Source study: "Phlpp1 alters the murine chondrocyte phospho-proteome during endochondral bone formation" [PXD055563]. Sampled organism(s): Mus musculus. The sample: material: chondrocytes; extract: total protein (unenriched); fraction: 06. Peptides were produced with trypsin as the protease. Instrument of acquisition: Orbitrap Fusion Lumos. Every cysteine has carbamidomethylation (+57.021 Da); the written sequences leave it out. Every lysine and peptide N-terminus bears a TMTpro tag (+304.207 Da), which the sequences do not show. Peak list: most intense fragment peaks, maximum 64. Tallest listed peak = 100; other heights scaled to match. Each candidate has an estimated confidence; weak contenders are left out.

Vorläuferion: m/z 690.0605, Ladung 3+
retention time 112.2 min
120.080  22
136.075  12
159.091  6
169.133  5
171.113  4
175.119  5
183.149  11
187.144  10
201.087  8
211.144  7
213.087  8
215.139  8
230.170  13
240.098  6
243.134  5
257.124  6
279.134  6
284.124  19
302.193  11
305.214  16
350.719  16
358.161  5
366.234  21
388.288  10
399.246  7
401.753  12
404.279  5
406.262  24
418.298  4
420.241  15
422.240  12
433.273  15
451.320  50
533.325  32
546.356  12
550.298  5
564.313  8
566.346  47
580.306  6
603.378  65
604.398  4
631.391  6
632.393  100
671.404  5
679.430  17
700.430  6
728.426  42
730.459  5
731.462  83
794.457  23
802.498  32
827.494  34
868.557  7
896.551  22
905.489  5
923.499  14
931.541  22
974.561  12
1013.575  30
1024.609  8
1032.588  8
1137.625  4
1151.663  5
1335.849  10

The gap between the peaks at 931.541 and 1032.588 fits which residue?
A difference of 101.047 is observed; it matches threonine (T), residue mass 101.048.

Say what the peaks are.
y1 = 451.320, y2 = 566.346, y3 = 679.430, y4 = 794.457, y5 = 923.499, y7 = 1137.625, b1 = 420.241, b2 = 533.325, b3 = 632.393, b4 = 731.462, b5 = 802.498, b6 = 931.541, b7 = 1032.588, y5-H2O = 905.489, a3 = 604.398, int VA = 171.113, int TL-CO = 187.144, int AE = 201.087, int TL = 215.139, int LE = 243.134, int LED = 358.161, whole tag = 305.214

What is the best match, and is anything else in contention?
DIVVAETLEDLDK - 0.99